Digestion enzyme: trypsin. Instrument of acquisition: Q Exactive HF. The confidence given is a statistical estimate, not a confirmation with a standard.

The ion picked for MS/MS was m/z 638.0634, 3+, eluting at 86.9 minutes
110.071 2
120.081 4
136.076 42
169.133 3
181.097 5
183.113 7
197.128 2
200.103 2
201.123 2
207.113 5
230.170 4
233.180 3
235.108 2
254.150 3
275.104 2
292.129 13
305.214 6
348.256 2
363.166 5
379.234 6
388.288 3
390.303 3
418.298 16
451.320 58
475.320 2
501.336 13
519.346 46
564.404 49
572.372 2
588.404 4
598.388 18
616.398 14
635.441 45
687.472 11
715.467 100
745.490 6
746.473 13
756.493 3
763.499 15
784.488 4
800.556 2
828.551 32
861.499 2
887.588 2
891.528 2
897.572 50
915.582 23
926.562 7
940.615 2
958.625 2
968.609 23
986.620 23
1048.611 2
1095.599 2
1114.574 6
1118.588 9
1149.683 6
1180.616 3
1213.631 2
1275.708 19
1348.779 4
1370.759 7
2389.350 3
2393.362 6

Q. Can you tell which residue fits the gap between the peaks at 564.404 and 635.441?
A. Gap of 71.037 observed, consistent with residue mass 71.037 for alanine (A).

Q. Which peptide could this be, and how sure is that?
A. (tmtpro)-ITPVLSAYQALK(tmtpro)
Probability correct: 0.99

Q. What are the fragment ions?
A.
imm. Y	136.076
int PV-CO	169.133
int LS-H2O	183.113
int PV	197.128
int QA	200.103
int LS	201.123
int AY-CO	207.113
int AY	235.108
int YQ	292.129
intact tag	305.214
int AYQ	363.166
a1+	390.303
b1+	418.298
y1+	451.320
b2-H2O+	501.336
b2+	519.346
y2+	564.404
a3+	588.404
b3-H2O+	598.388
b3+	616.398
y3+	635.441
a4+	687.472
b4+	715.467
y4-H2O+	745.490
y4-NH3+	746.473
y4+	763.499
a5+	800.556
b5+	828.551
a6+	887.588
b6-H2O+	897.572
b6+	915.582
y5+	926.562
a7+	958.625
b7-H2O+	968.609
b7+	986.620
b8+	1149.683
b10+	1348.779

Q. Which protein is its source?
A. Tripartite motif-containing protein 46 (Trim46, A0A0G2JXN2), residues 260 to 271.

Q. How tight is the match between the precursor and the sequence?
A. Since the calculated m/z is 638.0636, the error works out to -0.3 ppm.